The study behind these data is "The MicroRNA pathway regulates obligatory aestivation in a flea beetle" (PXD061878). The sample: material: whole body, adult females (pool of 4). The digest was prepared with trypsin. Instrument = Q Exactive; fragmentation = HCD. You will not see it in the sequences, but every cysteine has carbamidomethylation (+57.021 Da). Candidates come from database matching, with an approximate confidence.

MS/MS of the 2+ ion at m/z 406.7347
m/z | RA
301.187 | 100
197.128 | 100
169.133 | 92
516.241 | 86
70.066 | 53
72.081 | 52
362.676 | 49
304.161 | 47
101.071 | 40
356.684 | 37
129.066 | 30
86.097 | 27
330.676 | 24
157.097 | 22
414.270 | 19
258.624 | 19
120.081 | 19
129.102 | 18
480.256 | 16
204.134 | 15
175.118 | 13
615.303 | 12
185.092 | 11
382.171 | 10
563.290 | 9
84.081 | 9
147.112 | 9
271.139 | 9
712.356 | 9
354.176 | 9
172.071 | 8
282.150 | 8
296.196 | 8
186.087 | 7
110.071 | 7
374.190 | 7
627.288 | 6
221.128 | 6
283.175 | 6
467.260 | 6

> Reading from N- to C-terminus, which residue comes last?
Lysine, written K.

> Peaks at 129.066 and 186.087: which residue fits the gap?
Measured gap 57.021 versus residue mass 57.021: a match to glycine (G).

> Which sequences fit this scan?
GAGNVIPGK
How sure: 99%
Next best: none

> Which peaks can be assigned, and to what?
| m/z | ion |
|---|---|
| 147.112 | y1 |
| 204.134 | y2 |
| 301.187 | y3 |
| 414.270 | y4 |
| 129.066 | b2 |
| 186.087 | b3 |
| 129.102 | y1-H2O |
| 283.175 | y3-H2O |
| 382.171 | b5-NH3 |
| 101.071 | a2 |
| 271.139 | internal GNV |
| 70.066 | Imm-P |
| 72.081 | Imm-V |
| 84.081 | Imm-K-NH3 |
| 86.097 | Imm-L/I |

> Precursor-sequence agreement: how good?
Theory gives m/z 406.7349; the error is then -0.4 ppm.

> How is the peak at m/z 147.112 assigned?
The m/z 147.112 peak is y1, meaning the last residue (K), charge 1+.

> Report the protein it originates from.
peptidylprolyl isomerase (PSYICH_LOCUS13181, A0A9P0D1L7), residues 110 to 118.

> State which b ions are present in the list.
b2 and b3.